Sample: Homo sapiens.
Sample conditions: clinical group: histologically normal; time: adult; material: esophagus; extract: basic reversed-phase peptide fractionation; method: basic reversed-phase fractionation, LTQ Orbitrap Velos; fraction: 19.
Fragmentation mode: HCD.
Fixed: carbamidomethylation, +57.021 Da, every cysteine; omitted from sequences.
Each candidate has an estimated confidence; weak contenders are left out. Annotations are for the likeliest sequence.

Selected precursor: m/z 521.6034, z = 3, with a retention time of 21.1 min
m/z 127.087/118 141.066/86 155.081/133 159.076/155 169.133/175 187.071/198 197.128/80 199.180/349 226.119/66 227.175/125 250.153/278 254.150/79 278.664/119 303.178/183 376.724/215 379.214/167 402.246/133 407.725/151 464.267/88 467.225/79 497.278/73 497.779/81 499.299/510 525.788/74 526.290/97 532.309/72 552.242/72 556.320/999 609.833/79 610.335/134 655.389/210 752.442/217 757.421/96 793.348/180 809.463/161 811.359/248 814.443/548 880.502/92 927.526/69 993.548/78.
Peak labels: y3 = 303.178, y4 = 402.246, y5 = 499.299, y5++ = 250.153, y6 = 556.320, y6++ = 278.664, y7 = 655.389, y8 = 752.442, y8++ = 376.724, y9 = 809.463, b9 = 811.359, b9-H2O = 793.348, internal GP-CO = 127.087, internal TG-H2O = 141.066, internal GP = 155.081, internal TG = 159.076, internal PV-CO = 169.133, internal PV = 197.128, internal GPA = 226.119, internal GPV = 254.150
Match: [+43.0058]-ETGPAGPTGPVGPVGAR - 0.90
Mods: carbamylation on the N-terminus
Calculated monoisotopic mass: 1561.7849 Da
Bonds covered: 7 of 16